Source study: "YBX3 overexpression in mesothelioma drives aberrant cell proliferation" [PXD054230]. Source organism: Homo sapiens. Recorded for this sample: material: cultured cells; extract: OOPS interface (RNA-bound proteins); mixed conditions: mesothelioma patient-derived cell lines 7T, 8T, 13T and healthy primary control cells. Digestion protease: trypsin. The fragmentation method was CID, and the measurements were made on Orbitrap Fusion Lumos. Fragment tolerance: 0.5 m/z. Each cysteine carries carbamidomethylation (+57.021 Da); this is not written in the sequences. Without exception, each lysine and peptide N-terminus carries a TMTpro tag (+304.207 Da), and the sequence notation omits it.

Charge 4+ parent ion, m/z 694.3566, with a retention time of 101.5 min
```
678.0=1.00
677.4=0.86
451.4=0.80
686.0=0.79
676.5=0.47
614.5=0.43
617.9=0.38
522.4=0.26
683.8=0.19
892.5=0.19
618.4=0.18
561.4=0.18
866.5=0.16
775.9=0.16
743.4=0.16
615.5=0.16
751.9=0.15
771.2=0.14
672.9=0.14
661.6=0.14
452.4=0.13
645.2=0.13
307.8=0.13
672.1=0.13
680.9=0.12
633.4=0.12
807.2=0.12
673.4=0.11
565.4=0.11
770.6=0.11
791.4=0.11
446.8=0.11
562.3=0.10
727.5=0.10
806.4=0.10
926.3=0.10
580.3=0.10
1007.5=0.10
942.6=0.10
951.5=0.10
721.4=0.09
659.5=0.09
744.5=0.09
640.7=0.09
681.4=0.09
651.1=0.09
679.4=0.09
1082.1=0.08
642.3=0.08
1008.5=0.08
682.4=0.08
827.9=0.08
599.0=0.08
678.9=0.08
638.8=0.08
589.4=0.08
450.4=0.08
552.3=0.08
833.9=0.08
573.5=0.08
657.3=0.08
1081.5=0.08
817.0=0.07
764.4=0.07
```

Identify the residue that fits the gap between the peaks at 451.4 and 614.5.
Subtraction gives 163.1, which matches the residue mass of tyrosine (Y) (163.1).

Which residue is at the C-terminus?
K = lysine.

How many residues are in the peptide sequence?
18 residues.

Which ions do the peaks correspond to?
y1+ 451.4 | y2+ 614.5 | y2++ 307.8 | y3+ 743.4 | y7++ 573.5 | y8++ 638.8 | y10++ 771.2 | y11++ 827.9 | b5+ 892.5 | b8++ 617.9 | b16++ 1081.5 | y1+ iso1 452.4 | y2+ iso1 615.5 | y3+ iso1 744.5

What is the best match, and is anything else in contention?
{"EM[+15.9949]DPVTQLYTMTSTLEYK": "99%"}

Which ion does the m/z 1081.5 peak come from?
Peak m/z 1081.5 -> b16++: the first 16 residues (EMDPVTQLYTMTSTLE), charge 2+.